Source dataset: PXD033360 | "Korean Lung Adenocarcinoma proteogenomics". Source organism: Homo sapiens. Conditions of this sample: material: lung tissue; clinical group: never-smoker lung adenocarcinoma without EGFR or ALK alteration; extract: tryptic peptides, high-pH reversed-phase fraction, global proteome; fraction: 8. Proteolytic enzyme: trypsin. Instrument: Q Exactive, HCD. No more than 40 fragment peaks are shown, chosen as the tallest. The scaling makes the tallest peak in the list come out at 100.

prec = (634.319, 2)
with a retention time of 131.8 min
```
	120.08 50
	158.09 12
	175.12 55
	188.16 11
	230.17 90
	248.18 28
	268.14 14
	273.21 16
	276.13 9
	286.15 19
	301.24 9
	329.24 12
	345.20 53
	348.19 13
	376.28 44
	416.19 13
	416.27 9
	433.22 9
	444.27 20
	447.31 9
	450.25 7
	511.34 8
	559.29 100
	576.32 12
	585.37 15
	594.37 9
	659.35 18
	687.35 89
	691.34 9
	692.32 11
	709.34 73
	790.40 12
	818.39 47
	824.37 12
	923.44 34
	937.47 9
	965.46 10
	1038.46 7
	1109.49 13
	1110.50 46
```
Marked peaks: 175.12 y1 +R | 450.25 y3 +FQ | 709.34 y5 +QM | 824.37 y6 +D | 923.44 y7 +V | 345.20 b1 +[TMT6plex]-D | 444.27 b2 +V | 559.29 b3 +D | 687.35 b4 +Q | 818.39 b5 +M | 965.46 b6 +F | 158.09 y1-NH3 | 286.15 y2-NH3 | 433.22 y3-NH3 | 692.32 y5-NH3 | 416.27 a2 | 659.35 a4 | 790.40 a5 | 937.47 a6 | 276.13 FQ internal | 120.08 immonium F | 230.17 intact tag
ID: [TMT6plex]-DVDQMFQR 99%
Intensity explained: 72% | Bond coverage: 7 of 7 | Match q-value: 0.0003 | Species: Homo sapiens